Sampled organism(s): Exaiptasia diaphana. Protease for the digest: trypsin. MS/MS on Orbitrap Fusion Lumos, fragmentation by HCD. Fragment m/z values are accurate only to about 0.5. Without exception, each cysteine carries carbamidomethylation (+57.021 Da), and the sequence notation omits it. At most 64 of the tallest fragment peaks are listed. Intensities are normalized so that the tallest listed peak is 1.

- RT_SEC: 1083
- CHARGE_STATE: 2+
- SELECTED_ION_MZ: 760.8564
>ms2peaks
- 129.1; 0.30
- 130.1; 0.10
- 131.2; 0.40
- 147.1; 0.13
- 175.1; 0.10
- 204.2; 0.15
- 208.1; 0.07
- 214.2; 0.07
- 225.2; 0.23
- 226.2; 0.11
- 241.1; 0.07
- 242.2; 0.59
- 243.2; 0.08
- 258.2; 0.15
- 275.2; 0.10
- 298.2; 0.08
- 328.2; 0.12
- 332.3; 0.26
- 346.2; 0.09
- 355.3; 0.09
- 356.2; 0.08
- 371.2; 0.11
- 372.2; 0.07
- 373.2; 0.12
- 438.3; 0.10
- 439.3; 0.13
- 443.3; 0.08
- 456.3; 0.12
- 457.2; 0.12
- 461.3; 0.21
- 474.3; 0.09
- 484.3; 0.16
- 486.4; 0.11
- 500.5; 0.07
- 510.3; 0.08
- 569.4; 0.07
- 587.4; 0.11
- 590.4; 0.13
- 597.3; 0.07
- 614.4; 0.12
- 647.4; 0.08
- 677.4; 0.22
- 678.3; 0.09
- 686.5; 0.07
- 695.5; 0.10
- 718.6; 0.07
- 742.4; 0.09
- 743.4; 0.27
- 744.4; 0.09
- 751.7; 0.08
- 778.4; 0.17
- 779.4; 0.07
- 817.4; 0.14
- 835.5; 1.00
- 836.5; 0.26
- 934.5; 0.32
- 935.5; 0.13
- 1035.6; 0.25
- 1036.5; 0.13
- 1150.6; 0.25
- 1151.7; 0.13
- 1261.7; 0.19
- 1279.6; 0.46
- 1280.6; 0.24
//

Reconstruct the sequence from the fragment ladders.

Taking the precursor at m/z 760.8564 with its charge of 2+, we get a neutral mass of 1519.698 Da.

y series, C-terminal residue first, counted from water plus a proton (19.018):
y1 147.1: +128.1 = K/Q
y2 204.2: +57.1 = G
y3 275.2: +71.0 = A
y4 332.3: +57.1 = G
y5 461.3: +129.0 = E
y6 590.4: +129.1 = E
y7 677.4: +87.0 = S
y8 778.4: +101.0 = T
y9 835.5: +57.1 = G
y10 934.5: +99.0 = V
y11 1035.6: +101.1 = T
y12 1150.6: +115.0 = D
y13 1279.6: +129.0 = E
MH+ - last y ion: 241.1 = possibly K/Q + L/I

Beginning at a proton (1.007), read the b ions from the N-terminus:
b2 242.2: +241.2 = possibly K/Q + L/I
b3 371.2: +129.0 = E
b4 486.4: +115.2 = D
b5 587.4: +101.0 = T
b6 686.5: +99.1 = V
b7 743.4: +56.9 = G

Combined: {241.2}EDTVGTSEEGAG(K/Q). These steps give only the mass of each gap.

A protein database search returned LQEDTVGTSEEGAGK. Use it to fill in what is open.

- LQ: calculated 241.143, observed 241.2
Its calculated mass is 1519.700 Da, and the precursor gives 1519.698.

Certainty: very high
Peaks accounted for: 147.1 (y1); 204.2 (y2); 214.2 (a2); 225.2 (b2-NH3); 242.2 (b2); 258.2 (y3-NH3); 275.2 (y3); 332.3 (y4); 371.2 (b3); 443.3 (y5-H2O); 461.3 (y5); 486.4 (b4); 569.4 (b5-H2O); 587.4 (b5); 590.4 (y6); 677.4 (y7); 678.3 (y7 isotope); 686.5 (b6); 695.5 (y14-H2O(2+)); 743.4 (b7); 744.4 (b7 isotope); 778.4 (y8); 779.4 (y8 isotope); 817.4 (y9-H2O); 835.5 (y9); 836.5 (y9 isotope); 934.5 (y10); 935.5 (y10 isotope); 1035.6 (y11); 1036.5 (y11 isotope); 1150.6 (y12); 1151.7 (y12 isotope); 1279.6 (y13); 1280.6 (y13 isotope)